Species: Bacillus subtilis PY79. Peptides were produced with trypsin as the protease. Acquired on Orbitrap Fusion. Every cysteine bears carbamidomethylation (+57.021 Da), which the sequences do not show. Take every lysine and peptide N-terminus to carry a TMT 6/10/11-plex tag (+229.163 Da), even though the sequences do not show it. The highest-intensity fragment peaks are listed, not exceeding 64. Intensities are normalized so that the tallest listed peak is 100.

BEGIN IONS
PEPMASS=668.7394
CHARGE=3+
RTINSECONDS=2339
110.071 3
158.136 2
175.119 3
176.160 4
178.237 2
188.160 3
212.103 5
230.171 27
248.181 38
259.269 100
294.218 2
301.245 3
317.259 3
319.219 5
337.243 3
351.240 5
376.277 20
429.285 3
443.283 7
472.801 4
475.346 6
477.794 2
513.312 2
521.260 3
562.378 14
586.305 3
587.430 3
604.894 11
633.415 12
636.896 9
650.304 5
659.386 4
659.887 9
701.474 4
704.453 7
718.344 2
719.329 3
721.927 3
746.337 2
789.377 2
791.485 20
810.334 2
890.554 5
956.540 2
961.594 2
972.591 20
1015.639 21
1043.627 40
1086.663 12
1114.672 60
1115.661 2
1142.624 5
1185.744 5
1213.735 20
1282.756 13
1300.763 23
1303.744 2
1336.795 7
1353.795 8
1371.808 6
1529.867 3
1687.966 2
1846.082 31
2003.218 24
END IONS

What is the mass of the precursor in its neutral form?
2003.196 Da, where the mass equals 3 times (m/z − 1.00728).

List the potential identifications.
KNPSSAAVSAASVK (very strong, 99%)

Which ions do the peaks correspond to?
212.103 -> int(NP), 230.171 -> intact tag, 294.218 -> b1++, 351.240 -> b2++, 376.277 -> y1, 443.283 -> b4++, 475.346 -> y2, 477.794 -> b5-H2O++, 513.312 -> b6-H2O++, 562.378 -> y3, 587.430 -> b1, 633.415 -> y4, 701.474 -> b2, 704.453 -> y5, 721.927 -> b11++, 791.485 -> y6, 890.554 -> y7, 961.594 -> y8, 972.591 -> b5, 1015.639 -> a6, 1043.627 -> b6, 1114.672 -> b7, 1185.744 -> a8, 1213.735 -> b8, 1282.756 -> b9-H2O, 1300.763 -> b9, 1303.744 -> y12, 1353.795 -> b10-H2O, 1371.808 -> b10, 1529.867 -> b12

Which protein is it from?
Uncharacterized protein YuzL (yuzL, C0H3R0), residues 6 to 19.